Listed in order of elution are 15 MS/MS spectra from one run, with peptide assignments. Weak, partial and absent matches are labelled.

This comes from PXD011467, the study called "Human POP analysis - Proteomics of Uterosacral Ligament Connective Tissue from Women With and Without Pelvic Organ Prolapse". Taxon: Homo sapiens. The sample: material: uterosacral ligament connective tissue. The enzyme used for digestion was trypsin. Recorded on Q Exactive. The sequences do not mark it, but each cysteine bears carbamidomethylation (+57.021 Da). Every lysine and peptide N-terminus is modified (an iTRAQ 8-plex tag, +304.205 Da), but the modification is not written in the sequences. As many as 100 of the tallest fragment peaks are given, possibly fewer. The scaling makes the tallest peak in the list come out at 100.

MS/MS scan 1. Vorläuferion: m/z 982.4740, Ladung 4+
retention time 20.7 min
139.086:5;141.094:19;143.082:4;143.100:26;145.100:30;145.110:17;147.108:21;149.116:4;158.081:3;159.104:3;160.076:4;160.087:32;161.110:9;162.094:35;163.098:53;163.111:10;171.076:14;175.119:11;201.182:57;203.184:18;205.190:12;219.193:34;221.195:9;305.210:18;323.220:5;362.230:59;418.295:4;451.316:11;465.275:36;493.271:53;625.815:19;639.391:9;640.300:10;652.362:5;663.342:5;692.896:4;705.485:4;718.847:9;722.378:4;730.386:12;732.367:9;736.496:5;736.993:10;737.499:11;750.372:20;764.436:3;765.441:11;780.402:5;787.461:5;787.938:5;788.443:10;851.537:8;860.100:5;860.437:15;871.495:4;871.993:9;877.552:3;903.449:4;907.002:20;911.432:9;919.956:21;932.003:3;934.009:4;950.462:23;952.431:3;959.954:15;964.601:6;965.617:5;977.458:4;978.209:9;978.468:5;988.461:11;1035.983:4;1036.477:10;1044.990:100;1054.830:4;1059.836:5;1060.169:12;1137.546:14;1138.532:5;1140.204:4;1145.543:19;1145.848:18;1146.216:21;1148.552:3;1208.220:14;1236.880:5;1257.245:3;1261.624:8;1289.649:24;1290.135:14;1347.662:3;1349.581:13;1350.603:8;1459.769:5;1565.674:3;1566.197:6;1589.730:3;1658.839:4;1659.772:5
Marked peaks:
y1: 175.12
whole tag: 305.21
b1: 362.23
a2: 465.28
b2: 493.27
y13 2+: 625.82
y20 3+: 640.30
b4: 663.34
y15 2+: 718.85
a5: 722.38
b5-H2O: 732.37
b5: 750.37
y8: 780.40
y24 3+: 860.10
y19 2+: 911.43
b14 2+: 919.96
y10: 950.46
y20 2+: 959.95
b8: 977.46
precursor-NH3 4+: 978.21
precursor-NH3 4+ isotope: 978.47
y21 2+: 988.46
y22-H2O 2+: 1035.98
y22-NH3 2+: 1036.48
y22 2+: 1044.99
y31 3+: 1059.84
y31 3+ isotope: 1060.17
y34 3+: 1145.54
y24 2+: 1289.65
b12: 1349.58
What it could be:
#1 GMP(ox)GSP(ox)GGP(ox)GSDGKP(ox)GPP(ox)GSQGESGRP(ox)GP(ox)PGPSGPR (40%)
#2 another sequence or form (60%)

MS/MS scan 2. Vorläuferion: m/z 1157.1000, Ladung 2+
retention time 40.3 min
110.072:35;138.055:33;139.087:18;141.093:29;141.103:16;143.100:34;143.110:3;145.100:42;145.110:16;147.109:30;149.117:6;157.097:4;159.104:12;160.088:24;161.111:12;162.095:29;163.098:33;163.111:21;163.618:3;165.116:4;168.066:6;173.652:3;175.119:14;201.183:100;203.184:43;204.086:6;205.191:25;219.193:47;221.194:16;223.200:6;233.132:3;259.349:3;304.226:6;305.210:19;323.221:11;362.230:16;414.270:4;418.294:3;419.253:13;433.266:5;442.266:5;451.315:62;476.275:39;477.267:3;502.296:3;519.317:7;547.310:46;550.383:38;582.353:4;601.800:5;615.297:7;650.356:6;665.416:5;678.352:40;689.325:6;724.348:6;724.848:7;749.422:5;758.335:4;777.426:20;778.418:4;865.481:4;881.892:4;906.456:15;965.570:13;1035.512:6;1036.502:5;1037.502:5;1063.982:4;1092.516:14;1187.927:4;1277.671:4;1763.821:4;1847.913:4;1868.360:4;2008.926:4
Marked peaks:
Imm-H: 110.07
whole tag: 305.21
b1: 362.23
y1: 451.32
b2: 476.28
a3: 519.32
b3: 547.31
y2: 550.38
b9 2+: 615.30
a4: 650.36
y3: 665.42
b4: 678.35
b11 2+: 724.35
b11 2+ isotope: 724.85
a5: 749.42
b5: 777.43
y5: 865.48
b14 2+: 881.89
b6: 906.46
b7: 1035.51
b8: 1092.52
y9: 1277.67
What it could be:
#1 GNAMVEEGHFAAEDVK with an M+1 precursor (99%)
Modified residues: only the fixed ones; Formula: C86[13C]14H158N26[15N]2O32S; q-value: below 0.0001; Taxon: Homo sapiens

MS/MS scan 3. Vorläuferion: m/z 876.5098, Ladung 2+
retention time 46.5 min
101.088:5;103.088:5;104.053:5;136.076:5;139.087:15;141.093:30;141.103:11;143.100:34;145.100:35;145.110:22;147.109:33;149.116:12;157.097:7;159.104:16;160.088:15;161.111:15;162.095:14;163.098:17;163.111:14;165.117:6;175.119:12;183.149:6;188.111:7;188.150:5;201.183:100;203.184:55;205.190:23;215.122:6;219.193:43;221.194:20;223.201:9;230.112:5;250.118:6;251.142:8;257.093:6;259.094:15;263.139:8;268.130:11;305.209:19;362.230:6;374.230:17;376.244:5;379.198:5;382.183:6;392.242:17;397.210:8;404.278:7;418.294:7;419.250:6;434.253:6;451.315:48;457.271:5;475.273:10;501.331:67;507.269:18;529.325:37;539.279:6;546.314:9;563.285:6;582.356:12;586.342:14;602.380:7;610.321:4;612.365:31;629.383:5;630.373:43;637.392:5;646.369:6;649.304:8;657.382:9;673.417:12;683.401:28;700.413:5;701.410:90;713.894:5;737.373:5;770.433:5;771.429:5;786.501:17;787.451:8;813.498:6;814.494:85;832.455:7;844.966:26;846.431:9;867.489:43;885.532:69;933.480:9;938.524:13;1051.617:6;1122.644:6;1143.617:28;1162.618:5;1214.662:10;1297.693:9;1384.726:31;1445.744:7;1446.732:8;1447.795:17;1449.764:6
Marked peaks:
Imm-M: 104.05
whole tag: 305.21
y1: 451.32
a2: 501.33
b2: 529.33
y2: 582.36
a3: 602.38
b3-H2O: 612.37
b3: 630.37
a4: 673.42
y3: 683.40
b4: 701.41
y4: 770.43
y4 isotope: 771.43
a5: 786.50
b5: 814.49
y5: 867.49
b6: 885.53
y6: 938.52
y7: 1051.62
y8: 1122.64
What it could be:
#1 E(-h2o)ITALAPSTMK (80%)
#2 another sequence or form (20%)

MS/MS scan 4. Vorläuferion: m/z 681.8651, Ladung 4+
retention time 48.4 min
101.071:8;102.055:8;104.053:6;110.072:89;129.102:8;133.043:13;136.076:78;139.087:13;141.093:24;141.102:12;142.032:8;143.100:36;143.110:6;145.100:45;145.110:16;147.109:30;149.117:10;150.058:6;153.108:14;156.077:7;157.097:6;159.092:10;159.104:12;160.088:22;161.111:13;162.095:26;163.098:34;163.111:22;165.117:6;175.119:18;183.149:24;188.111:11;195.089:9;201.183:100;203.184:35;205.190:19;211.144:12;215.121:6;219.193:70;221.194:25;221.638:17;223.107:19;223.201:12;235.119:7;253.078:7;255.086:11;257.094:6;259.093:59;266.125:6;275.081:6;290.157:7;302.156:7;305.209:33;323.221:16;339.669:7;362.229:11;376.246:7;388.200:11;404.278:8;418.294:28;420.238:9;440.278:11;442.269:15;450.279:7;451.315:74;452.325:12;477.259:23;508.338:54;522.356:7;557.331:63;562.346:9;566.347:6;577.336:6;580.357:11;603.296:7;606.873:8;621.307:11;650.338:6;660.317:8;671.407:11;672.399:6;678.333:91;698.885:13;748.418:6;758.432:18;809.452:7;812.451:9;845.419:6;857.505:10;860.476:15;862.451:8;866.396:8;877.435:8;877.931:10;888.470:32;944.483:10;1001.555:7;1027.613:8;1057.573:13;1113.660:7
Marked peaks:
Imm-H: 110.07
Imm-C(cam): 133.04
Imm-Y: 136.08
internal-AHG: 266.13
b1: 362.23
y1: 451.32
b2: 477.26
y2: 508.34
b4-H2O: 603.30
b4: 621.31
a5: 650.34
b5-H2O: 660.32
y3: 671.41
b5: 678.33
y4: 758.43
y5: 857.51
a7: 860.48
b15 2+: 877.44
b15 2+ isotope: 877.93
b7: 888.47
b8: 1001.56
y7: 1027.61
What it could be:
#1 GDSGGPLLCNNVAHGIVSYGK with an M+1 precursor (95%)
Modified residues: only the fixed ones; Formula: C104[13C]14H191N33[15N]2O36S; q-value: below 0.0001; Taxon: Homo sapiens

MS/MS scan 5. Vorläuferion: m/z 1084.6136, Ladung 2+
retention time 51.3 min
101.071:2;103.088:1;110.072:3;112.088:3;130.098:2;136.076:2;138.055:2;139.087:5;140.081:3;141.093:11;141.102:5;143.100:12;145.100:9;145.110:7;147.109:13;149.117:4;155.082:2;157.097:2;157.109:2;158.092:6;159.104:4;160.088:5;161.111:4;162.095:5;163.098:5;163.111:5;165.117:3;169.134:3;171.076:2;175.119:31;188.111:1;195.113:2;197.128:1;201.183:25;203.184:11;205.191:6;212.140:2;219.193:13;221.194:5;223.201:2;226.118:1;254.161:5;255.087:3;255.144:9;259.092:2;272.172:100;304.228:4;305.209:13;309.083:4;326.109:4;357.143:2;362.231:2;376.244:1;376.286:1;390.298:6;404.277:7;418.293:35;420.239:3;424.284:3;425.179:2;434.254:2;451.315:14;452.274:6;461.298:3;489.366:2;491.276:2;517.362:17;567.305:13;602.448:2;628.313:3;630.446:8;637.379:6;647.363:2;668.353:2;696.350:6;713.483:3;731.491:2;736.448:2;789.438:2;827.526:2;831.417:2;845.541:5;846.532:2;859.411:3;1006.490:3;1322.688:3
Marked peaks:
whole tag: 305.21
a1: 390.30
b1: 418.29
y1: 451.32
a2: 489.37
b2: 517.36
a3: 602.45
b3: 630.45
y3: 637.38
b4-H2O: 713.48
b4: 731.49
y4: 736.45
b5-H2O: 827.53
b5: 845.54
y9: 1322.69
What it could be:
#1 IVLTNPVCTEVGEK with an M+1 precursor (99%)
Modified residues: only the fixed ones; Formula: C81[13C]14H163N23[15N]2O29S; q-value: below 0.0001

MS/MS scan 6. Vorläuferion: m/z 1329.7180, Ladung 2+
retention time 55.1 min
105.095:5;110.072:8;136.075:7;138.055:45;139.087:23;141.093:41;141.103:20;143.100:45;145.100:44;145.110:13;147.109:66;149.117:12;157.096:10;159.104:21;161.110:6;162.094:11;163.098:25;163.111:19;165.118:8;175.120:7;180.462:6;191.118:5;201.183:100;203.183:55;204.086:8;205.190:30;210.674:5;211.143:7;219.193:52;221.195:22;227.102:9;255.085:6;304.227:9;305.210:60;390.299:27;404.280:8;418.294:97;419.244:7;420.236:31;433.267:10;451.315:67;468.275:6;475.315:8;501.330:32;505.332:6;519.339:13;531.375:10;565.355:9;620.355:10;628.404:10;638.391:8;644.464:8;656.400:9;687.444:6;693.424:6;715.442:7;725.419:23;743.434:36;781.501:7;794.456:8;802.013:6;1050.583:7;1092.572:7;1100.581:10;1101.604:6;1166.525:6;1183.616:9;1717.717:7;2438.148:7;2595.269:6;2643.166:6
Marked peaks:
Imm-H: 110.07
Imm-Y: 136.08
whole tag: 305.21
a1: 390.30
b1: 418.29
y1: 451.32
b2-H2O: 501.33
b2: 519.34
y2: 565.36
a3: 628.40
b3-H2O: 638.39
b3: 656.40
y4: 693.42
b4-H2O: 725.42
b4: 743.43
y5: 794.46
y8: 1183.62
What it could be:
#1 ITHSPLTICFPEYTGANK with an M+1 precursor (99%)
Modified residues: only the fixed ones; Formula: C106[13C]14H189N29[15N]2O34S; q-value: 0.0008; Taxon: Homo sapiens

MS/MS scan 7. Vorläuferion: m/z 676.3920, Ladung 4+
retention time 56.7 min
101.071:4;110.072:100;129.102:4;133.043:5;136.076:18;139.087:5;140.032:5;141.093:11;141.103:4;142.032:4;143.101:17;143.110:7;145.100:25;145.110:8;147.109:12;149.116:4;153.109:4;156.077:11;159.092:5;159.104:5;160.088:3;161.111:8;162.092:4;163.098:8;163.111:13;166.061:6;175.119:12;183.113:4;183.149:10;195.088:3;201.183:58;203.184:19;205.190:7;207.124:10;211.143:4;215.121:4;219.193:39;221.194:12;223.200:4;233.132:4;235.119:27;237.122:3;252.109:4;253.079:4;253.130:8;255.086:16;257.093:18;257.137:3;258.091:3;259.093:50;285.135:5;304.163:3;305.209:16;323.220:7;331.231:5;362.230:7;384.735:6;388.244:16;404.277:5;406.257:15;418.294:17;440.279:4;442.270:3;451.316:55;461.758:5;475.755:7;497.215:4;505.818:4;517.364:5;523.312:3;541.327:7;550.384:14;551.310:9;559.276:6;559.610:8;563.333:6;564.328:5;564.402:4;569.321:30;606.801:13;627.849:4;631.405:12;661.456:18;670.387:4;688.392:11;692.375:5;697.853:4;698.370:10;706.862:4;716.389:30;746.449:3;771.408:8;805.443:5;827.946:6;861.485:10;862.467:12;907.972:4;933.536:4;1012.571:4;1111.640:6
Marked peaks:
Imm-C(cam): 133.04
y3 2+: 331.23
y1: 451.32
b3 2+: 505.82
b4 2+: 563.33
y2: 564.40
b5 2+: 627.85
y3: 661.46
b6 2+: 692.38
y14 3+: 746.45
b8 2+: 771.41
b9 2+: 827.95
b10 2+: 907.97
What it could be:
#1 CIKDEETGLCLLPLK with an M+1 precursor (90%)
Modified residues: only the fixed ones; Formula: C98[13C]21H205N28[15N]3O34S2; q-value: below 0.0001; Taxon: Homo sapiens

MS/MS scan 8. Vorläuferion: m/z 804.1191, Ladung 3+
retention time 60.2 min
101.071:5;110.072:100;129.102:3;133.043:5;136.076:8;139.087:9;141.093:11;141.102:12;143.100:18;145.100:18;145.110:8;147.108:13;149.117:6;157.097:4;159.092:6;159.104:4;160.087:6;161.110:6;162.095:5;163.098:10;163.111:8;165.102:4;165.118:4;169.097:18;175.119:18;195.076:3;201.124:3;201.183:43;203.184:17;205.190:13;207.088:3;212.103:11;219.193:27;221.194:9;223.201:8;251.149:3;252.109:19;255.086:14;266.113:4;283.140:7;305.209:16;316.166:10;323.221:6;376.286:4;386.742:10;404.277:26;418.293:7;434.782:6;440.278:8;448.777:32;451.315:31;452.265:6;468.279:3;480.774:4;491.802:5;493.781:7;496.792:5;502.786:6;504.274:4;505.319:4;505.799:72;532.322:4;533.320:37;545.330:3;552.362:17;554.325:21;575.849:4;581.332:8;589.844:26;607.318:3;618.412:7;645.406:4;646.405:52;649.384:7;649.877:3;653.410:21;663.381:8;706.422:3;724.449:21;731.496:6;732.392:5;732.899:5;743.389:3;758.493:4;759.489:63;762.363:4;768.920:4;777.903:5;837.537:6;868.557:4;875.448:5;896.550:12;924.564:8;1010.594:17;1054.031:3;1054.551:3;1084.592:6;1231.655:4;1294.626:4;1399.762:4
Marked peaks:
Imm-H: 110.07
Imm-C(cam): 133.04
internal-PA-CO: 141.10
internal-PA: 169.10
internal-SL: 201.12
internal-NP: 212.10
internal-LH: 251.15
internal-HN: 252.11
internal-NPA: 283.14
whole tag: 305.21
internal-PAF: 316.17
a1: 376.29
b1: 404.28
b5 2+: 448.78
y1: 451.32
b6-H2O 2+: 496.79
b6 2+: 505.80
b2: 533.32
y2: 552.36
b7 2+: 554.33
b8-NH3 2+: 581.33
b8 2+: 589.84
a3: 618.41
b3: 646.41
y3: 653.41
b9 2+: 663.38
y4: 724.45
a4: 731.50
b10 2+: 743.39
b4: 759.49
b11-H2O 2+: 777.90
y5: 837.54
a5: 868.56
b5: 896.55
y6: 924.56
b6: 1010.59
y7: 1084.59
y8: 1231.66
y10: 1399.76
What it could be:
#1 VELLHNPAFCSLATTK with an M+1 precursor (99%)
Modified residues: only the fixed ones; Formula: C94[13C]14H177N27[15N]2O30S; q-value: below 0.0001; Taxon: Homo sapiens

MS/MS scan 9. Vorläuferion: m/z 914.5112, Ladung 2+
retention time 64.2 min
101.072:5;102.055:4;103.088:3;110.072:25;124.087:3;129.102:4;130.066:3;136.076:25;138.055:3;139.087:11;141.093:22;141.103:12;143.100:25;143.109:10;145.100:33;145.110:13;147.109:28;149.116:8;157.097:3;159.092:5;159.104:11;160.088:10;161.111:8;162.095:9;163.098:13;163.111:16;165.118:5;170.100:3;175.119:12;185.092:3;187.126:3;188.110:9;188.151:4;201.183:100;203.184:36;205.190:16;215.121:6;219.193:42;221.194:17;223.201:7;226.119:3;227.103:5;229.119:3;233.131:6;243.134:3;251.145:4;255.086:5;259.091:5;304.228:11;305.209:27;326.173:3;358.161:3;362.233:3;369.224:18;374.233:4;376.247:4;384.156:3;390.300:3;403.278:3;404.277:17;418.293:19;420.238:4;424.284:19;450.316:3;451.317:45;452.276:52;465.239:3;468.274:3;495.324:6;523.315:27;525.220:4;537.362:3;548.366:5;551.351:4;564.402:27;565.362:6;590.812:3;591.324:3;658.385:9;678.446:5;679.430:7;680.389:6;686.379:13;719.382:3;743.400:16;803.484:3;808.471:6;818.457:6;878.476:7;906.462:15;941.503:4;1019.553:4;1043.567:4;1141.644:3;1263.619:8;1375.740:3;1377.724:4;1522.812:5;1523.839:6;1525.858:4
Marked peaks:
Imm-E: 102.06
Imm-Y: 136.08
internal-IED: 358.16
internal-YGY: 384.16
a1: 424.28
y1: 451.32
b1: 452.28
a2: 495.32
b2: 523.32
y2: 564.40
a3: 658.39
y3: 679.43
b3: 686.38
b4: 743.40
y4: 808.47
a5: 878.48
b5: 906.46
b6: 1019.55
y7: 1141.64
b8: 1263.62
y9: 1375.74
What it could be:
#1 FAYGYIEDLK with an M+1 precursor (99%)
Modified residues: only the fixed ones; Formula: C73[13C]14H131N17[15N]2O23; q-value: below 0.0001; Taxon: Homo sapiens

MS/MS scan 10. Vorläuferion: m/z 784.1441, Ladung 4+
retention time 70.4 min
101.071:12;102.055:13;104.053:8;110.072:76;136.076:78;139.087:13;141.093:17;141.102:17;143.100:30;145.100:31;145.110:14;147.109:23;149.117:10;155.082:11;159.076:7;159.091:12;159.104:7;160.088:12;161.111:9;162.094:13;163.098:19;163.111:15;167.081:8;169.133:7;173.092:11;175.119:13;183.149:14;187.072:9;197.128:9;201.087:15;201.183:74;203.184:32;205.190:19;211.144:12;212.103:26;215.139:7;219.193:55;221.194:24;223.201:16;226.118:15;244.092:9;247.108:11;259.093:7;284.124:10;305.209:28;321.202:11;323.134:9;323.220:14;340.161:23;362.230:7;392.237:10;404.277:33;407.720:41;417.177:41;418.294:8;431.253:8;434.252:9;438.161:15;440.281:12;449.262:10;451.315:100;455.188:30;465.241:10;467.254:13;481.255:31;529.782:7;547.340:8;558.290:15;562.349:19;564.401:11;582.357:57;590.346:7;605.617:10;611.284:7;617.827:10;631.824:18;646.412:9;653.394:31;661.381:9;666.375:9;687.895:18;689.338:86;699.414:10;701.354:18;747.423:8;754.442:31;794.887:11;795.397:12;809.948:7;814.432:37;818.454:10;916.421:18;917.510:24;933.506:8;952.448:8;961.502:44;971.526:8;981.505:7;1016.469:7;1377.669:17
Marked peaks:
Imm-Q: 101.07
Imm-E: 102.06
Imm-M: 104.05
Imm-H: 110.07
Imm-Y: 136.08
internal-PG: 155.08
internal-DA-CO: 159.08
internal-TA: 173.09
internal-DA: 187.07
internal-AE: 201.09
internal-PN: 212.10
internal-QD: 244.09
whole tag: 305.21
internal-PNQ: 340.16
b1: 362.23
b5 2+: 407.72
internal-DFPG: 417.18
b2-H2O: 431.25
b2: 449.26
y1: 451.32
internal-DPNQ: 455.19
b6 2+: 481.26
b7 2+: 529.78
b8 2+: 558.29
b3: 562.35
y2: 582.36
b9 2+: 631.82
y3: 653.39
b10 2+: 689.34
b4: 699.41
y4: 754.44
b12 2+: 794.89
b5: 814.43
b14 2+: 916.42
y5: 917.51
a6: 933.51
b6: 961.50
b16 2+: 1016.47
b10: 1377.67
What it could be:
#1 GSIHDFPGFDPNQDAEALYTAMK with an M+1 precursor (99%)
Modified residues: only the fixed ones; Formula: C126[13C]14H210N34[15N]2O43S; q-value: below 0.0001; Taxon: Homo sapiens

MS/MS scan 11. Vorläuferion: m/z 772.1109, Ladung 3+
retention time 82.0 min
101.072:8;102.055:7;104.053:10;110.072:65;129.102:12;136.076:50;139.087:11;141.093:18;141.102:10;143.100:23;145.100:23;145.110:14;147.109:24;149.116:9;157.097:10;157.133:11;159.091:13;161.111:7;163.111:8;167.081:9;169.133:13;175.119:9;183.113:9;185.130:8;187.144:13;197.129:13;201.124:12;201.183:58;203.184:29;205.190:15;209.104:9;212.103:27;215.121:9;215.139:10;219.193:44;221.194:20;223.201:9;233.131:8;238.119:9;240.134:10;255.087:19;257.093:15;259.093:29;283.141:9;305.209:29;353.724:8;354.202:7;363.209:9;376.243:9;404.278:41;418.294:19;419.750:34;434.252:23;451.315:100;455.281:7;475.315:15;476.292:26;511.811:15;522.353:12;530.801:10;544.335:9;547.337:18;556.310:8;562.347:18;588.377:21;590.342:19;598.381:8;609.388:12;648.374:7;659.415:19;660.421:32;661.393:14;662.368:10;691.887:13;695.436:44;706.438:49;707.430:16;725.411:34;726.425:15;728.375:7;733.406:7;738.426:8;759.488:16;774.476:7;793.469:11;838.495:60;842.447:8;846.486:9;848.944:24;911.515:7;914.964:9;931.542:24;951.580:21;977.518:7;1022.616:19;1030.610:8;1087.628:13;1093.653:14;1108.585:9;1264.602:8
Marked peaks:
Imm-Y: 136.08
y4 2+: 353.72
b1: 404.28
y1: 451.32
b2: 475.32
y2: 522.35
b3-H2O: 544.34
b3: 562.35
y3: 609.39
y4: 706.44
b4: 725.41
y5: 793.47
b5: 838.50
b6: 951.58
y7-NH3: 977.52
b7: 1022.62
b8: 1093.65
y9: 1108.59
What it could be:
#1 VASYLLAALGGNSSPSAK (99%)
Modified residues: only the fixed ones; Formula: C89[13C]14H172N26[15N]2O31; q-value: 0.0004; Taxon: Homo sapiens

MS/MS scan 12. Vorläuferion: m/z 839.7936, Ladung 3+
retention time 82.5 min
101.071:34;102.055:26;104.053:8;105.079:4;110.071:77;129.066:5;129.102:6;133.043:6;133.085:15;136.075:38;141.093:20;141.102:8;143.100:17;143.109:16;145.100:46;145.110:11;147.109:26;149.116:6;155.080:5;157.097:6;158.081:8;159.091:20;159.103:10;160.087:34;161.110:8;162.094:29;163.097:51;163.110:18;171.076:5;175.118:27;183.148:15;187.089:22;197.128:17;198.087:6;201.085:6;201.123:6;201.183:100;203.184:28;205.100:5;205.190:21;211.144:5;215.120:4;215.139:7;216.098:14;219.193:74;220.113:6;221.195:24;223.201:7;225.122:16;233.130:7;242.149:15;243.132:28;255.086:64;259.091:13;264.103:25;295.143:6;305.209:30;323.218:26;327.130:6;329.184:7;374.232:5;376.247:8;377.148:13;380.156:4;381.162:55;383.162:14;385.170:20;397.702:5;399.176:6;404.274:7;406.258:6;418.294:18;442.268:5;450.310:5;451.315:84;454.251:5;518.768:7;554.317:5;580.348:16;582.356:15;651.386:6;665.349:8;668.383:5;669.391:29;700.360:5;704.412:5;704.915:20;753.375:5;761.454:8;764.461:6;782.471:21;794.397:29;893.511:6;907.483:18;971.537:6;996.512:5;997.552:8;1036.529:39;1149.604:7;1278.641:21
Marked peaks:
Imm-Q: 101.07
Imm-E: 102.06
Imm-M: 104.05
whole tag: 305.21
b1: 406.26
y1: 451.32
y2: 582.36
y3-H2O: 651.39
b3: 665.35
y3: 669.39
y4-H2O: 764.46
y4: 782.47
b4: 794.40
y5-NH3: 893.51
b5: 907.48
y6: 997.55
b6: 1036.53
b7: 1149.60
b8: 1278.64
What it could be:
#1 TMQELEIELQSQLSMK with an M+1 precursor (98%)
Modified residues: only the fixed ones; Formula: C94[13C]14H186N26[15N]2O35S2; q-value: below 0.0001; Taxon: Homo sapiens

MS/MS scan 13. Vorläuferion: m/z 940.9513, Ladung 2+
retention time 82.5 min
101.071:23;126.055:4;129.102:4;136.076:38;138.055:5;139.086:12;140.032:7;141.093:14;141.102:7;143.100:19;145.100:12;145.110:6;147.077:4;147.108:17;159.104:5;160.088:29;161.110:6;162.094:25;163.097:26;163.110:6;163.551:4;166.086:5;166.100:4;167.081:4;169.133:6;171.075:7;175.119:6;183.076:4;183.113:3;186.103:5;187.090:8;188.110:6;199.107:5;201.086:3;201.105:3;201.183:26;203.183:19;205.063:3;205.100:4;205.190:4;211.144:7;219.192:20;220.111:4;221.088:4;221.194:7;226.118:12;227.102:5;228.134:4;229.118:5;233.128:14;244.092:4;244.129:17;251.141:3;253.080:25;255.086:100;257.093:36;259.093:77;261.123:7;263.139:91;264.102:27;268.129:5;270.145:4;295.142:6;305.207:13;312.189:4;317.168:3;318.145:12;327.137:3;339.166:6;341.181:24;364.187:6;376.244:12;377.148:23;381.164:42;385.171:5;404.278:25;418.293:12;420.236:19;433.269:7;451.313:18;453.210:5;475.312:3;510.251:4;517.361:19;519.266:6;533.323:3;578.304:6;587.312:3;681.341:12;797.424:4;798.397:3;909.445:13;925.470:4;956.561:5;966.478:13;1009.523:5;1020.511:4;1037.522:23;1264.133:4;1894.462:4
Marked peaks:
Imm-Y: 136.08
y1: 166.09
y2: 263.14
y3: 364.19
b1: 420.24
b3: 681.34
b5: 909.45
b6: 966.48
a7: 1009.52
b7-NH3: 1020.51
b7: 1037.52
What it could be:
#1 DFNLDGAPYGYTPF (99%)
Modified residues: only the fixed ones; Formula: C82[13C]7H121N18[15N]O26; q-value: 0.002; Taxon: Homo sapiens

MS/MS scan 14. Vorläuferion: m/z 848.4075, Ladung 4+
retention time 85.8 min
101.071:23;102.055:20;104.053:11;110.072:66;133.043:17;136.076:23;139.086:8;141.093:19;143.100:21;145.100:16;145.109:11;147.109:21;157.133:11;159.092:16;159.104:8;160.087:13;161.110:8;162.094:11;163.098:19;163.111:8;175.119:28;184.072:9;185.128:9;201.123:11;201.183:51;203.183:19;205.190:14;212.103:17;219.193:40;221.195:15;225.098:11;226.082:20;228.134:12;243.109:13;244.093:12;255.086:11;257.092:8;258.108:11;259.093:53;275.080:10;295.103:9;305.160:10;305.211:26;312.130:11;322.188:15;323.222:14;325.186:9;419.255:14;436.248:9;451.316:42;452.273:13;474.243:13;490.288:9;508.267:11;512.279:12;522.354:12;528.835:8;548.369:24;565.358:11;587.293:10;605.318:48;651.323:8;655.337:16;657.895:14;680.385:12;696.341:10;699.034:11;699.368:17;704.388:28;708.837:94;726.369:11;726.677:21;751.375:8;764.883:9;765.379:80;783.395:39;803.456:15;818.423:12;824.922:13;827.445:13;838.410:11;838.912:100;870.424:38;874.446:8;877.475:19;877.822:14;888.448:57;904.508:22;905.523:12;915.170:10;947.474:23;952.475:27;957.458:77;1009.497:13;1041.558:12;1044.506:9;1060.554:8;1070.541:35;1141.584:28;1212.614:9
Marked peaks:
Imm-Q: 101.07
Imm-C(cam): 133.04
Imm-W: 159.09
y1: 175.12
y2-NH3: 305.16
whole tag: 305.21
y2: 322.19
b1: 452.27
y3: 508.27
b7 2+: 587.29
b8 2+: 651.32
y4: 655.34
b9 2+: 708.84
y5: 726.37
b10 2+: 765.38
y6: 783.40
b11 2+: 838.91
y7: 870.42
b12 2+: 888.45
b13 2+: 952.48
y8: 957.46
b14 2+: 1009.50
y9: 1070.54
y10: 1141.58
y11: 1212.61
What it could be:
#1 FSTFDRDQDLFVQNCAALSSGAFWFR with an M+1 precursor (85%)
#2 FSTFDRDQDLFVQN(deam)CAALSSGAFWFR (15%)
Modified residues: only the fixed ones; Formula: C147[13C]7H221N40[15N]O44S; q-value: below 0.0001; Taxon: Homo sapiens

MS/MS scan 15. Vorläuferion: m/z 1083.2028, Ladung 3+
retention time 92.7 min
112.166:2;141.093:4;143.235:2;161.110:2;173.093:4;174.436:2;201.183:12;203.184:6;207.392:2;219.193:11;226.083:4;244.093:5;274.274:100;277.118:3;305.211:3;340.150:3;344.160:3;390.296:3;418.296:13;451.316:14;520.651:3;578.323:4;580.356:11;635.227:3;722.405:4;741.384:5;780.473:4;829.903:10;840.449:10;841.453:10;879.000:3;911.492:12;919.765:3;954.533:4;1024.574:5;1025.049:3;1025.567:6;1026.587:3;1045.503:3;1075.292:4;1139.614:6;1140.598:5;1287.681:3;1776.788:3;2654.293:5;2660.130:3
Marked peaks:
whole tag: 305.21
a1: 390.30
b1: 418.30
b2: 578.32
b3: 741.38
y4: 780.47
b4: 840.45
b4 isotope: 841.45
b5: 911.49
y6: 954.53
b6: 1024.57
b7: 1139.61
What it could be:
#1 LCYVALDFENEM(ox)ATAASSSSLEKS (90%)
Modified residues: oxidation on M12; Formula: C125[13C]14H223N33[15N]2O49S2; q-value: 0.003